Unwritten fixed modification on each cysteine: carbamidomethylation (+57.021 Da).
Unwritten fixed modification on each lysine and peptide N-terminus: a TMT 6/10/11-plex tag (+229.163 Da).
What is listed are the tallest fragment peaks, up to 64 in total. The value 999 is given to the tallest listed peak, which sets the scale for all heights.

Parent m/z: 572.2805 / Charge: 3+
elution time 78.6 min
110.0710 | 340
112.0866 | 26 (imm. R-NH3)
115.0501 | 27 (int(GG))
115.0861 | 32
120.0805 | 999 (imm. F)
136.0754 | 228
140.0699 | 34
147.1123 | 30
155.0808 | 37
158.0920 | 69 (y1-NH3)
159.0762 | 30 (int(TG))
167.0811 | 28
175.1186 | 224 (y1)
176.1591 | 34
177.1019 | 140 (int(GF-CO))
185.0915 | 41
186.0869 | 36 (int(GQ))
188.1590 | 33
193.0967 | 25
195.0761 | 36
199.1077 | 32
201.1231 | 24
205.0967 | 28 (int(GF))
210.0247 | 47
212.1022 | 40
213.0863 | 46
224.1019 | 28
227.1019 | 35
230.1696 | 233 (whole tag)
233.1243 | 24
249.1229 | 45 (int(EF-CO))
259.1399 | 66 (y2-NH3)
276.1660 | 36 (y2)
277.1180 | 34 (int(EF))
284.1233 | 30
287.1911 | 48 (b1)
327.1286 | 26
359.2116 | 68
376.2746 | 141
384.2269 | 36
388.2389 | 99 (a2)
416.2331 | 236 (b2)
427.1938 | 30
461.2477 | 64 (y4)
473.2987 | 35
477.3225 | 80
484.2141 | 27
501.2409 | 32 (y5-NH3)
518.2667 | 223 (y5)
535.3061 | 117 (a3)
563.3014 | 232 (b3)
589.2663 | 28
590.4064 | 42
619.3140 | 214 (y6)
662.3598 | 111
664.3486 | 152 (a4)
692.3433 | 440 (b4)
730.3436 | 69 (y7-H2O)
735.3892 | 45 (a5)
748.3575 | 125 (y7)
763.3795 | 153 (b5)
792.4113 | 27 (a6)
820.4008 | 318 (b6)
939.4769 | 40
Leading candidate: GEFEAGFETGGQTR [very strong]
Modifications: only the fixed ones
Calculated mass: 1713.8161 Da
Share of listed intensity explained: 71%
Backbone bonds with an ion: 12 of 13
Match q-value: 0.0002
Organism: Homo sapiens

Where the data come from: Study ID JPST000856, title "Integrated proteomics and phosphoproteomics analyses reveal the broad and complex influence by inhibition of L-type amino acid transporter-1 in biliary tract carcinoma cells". The sample originates from Homo sapiens. Sample details: strain: KKU-100; material: biliary tract cancer cells; extract: whole proteome. The protein sample was treated with trypsin for digestion. The instrument used was Q Exactive.